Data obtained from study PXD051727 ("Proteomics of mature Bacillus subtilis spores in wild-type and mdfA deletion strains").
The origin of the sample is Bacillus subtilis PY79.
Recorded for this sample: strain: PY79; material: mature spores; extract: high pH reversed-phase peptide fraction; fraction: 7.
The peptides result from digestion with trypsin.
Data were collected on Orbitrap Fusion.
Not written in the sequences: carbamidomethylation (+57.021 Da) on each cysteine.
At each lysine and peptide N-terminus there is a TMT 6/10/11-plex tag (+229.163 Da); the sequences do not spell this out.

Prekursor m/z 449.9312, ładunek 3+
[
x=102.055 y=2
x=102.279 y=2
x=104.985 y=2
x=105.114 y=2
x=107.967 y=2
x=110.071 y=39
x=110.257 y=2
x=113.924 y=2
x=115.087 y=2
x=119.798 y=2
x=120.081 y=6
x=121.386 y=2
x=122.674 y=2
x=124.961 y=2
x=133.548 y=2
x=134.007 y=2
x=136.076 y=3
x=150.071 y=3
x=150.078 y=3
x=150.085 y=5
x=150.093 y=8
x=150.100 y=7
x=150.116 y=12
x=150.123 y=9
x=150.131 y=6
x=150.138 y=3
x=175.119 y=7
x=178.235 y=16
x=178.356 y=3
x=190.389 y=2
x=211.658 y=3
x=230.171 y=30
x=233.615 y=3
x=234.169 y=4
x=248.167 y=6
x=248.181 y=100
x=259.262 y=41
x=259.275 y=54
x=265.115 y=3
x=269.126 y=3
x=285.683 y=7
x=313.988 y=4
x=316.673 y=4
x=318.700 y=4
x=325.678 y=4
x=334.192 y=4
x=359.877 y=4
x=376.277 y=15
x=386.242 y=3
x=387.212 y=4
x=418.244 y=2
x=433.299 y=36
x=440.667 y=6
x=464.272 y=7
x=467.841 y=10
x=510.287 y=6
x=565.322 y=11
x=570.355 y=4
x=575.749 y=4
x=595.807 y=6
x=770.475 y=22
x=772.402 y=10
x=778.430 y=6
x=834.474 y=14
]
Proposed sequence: FSTVNHGK, probability 95%
Modified residues: only the fixed ones; Formula: C55[13C]8H100N14[15N]2O16; Calculated monoisotopic mass: 1346.7712 Da; Intensity explained: 27%; Taxon: Bacillus subtilis; Precursor neutral mass: 1346.772 Da
Fragment assignments: imm H (110.071), imm F (120.081), tag ion (230.171), y3²⁺ (285.683), y4-NH3²⁺ (334.192), y1 (376.277), y2 (433.299), b2 (464.272), b3 (565.322), y3 (570.355), b5 (778.430)